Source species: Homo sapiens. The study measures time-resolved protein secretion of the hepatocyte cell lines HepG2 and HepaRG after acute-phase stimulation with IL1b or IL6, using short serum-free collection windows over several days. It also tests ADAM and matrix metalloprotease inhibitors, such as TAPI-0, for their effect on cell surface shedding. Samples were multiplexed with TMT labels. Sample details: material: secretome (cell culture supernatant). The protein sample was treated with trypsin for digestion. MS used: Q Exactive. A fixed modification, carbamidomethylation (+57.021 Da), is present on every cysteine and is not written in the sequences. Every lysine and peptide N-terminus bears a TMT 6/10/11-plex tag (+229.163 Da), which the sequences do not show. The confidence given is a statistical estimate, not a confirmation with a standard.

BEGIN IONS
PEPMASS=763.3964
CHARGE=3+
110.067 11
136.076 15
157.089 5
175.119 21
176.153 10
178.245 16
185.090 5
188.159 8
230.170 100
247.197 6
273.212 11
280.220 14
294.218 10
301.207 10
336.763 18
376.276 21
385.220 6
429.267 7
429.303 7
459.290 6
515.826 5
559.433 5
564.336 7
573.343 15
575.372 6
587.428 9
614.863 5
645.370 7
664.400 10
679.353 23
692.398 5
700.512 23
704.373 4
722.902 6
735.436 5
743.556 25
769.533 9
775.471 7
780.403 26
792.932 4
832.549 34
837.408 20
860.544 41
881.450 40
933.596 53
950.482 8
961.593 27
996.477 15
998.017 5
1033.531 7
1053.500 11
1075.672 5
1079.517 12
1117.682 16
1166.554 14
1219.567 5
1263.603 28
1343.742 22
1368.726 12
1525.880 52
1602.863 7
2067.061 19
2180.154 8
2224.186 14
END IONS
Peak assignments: 175.119 is y1; 679.353 is y6; 780.403 is y7; 881.450 is y8; 996.477 is y9; 587.428 is b1; 294.218 is b1^2; 700.512 is b2; 860.544 is b3; 961.593 is b4; 573.343 is b6^2; 704.373 is b8^2; 385.220 is y3-NH3; 1079.517 is y10-CH4SO; 1263.603 is y12-CH4SO; 564.336 is b6-H2O^2; 1343.742 is b8-CH4SO; 1602.863 is b11-CH4SO; 559.433 is a1; 832.549 is a3; 933.596 is a4; 136.076 is imm(Y); 230.170 is whole tag
ID: KLCTPSM[Oxidation]DTTGYGNLR
Probability correct: 0.99
Close rivals: n/a
Calculated mass: 2287.1706 Da; Mass error: -1.4 ppm; Matched intensity: 55%; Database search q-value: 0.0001; Source protein: Reelin (RELN, P78509); Organism: Homo sapiens; Precursor neutral mass: 2287.167 Da; Stretches of unproven order: P5-S6, G11-L15